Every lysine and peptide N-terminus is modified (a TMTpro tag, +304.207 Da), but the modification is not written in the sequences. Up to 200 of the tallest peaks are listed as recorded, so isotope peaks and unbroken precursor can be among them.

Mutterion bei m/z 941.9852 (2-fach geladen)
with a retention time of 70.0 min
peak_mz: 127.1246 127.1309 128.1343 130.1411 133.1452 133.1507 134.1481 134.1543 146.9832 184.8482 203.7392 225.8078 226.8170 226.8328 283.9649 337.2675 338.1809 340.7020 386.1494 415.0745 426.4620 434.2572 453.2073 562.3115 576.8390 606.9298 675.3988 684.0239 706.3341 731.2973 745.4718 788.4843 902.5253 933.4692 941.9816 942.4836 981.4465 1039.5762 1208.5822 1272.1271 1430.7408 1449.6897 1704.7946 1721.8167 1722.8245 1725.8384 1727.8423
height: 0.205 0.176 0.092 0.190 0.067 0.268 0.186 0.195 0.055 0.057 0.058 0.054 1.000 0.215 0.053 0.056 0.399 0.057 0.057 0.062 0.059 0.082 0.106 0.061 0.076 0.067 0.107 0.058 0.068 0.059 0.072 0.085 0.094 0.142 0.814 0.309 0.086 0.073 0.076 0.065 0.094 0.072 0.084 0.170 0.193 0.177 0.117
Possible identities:
1) EQLLNHLYDDYR: secure
Chemical formula: C78[13C]7H128N20[15N]2O26 | Monoisotopic mass: 1881.9546 Da | Matched intensity: 59% | Cleavages seen: 9 of 11 | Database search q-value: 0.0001 | Precursor neutral mass: 1881.956 Da
What each peak is: 941.9816 is p^2; 338.1809 is y2; 942.4836 is p^2 iso1; 133.1507 is reporter; 127.1246 is reporter; 134.1543 is reporter; 130.1411 is reporter; 134.1481 is reporter; 127.1309 is reporter; 933.4692 is p-17^2; 675.3988 is b3; 453.2073 is y3; 902.5253 is b5; 1430.7408 is b9; 128.1343 is reporter; 981.4465 is y7; 788.4843 is b4; 434.2572 is b1; 1208.5822 is y9; 576.8390 is b7^2; 1039.5762 is b6; 1449.6897 is y11; 133.1452 is reporter; 562.3115 is b2; 731.2973 is y5

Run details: The protease here was trypsin. Spectra from Orbitrap Fusion Lumos.